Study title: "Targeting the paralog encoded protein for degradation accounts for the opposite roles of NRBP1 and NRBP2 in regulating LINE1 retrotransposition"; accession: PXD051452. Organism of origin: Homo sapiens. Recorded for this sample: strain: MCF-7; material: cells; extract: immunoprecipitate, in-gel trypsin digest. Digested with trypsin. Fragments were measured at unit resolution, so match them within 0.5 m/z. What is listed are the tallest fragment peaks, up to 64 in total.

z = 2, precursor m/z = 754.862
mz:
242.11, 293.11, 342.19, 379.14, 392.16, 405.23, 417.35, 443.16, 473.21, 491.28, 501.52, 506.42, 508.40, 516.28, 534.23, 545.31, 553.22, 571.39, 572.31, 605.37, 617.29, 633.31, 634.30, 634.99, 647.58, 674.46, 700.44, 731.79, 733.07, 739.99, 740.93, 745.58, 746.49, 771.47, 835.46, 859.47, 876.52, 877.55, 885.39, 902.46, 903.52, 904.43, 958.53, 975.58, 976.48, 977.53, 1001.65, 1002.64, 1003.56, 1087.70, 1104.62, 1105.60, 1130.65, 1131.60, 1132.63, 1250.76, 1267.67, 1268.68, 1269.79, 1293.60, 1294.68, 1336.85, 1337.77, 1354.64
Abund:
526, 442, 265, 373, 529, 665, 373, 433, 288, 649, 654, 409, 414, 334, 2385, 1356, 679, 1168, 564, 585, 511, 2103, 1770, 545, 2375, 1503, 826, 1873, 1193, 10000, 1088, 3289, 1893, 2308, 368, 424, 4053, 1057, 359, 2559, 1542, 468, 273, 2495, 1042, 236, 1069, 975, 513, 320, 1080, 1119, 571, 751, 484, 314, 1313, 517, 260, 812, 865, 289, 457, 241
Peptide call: [Delta:H(2)C(2)]-SQYEVMAEQNRK
Estimated probability: 85%
Not ruled out: something unlisted, probability 15%
Explained intensity: 39%; Bonds covered: 8 of 11; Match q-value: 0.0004; Source protein: Keratin, type I cytoskeletal 19 (KRT19, P08727); Protein positions: 254-265; Organism: Homo sapiens; Neutral mass: 1507.709 Da
Matched peaks: 876.52 [y7+], 745.58 [y6+], 975.58 [y8+], 534.23 [b4+], 633.31 [b5+], 746.49 [y6+ isotope], 674.46 [y5+], 545.31 [y4+], 1267.67 [y10+], 1104.62 [y9+], 877.55 [y7+ isotope], 976.48 [y8+ isotope], 405.23 [b3+], 605.37 [a5+], 242.11 [b2+], 1268.68 [y10+ isotope], 859.47 [y7-NH3+], 506.42 [a4+], 417.35 [y3+], 835.46 [b7+], 516.28 [b4-H2O+], 958.53 [y8-NH3+]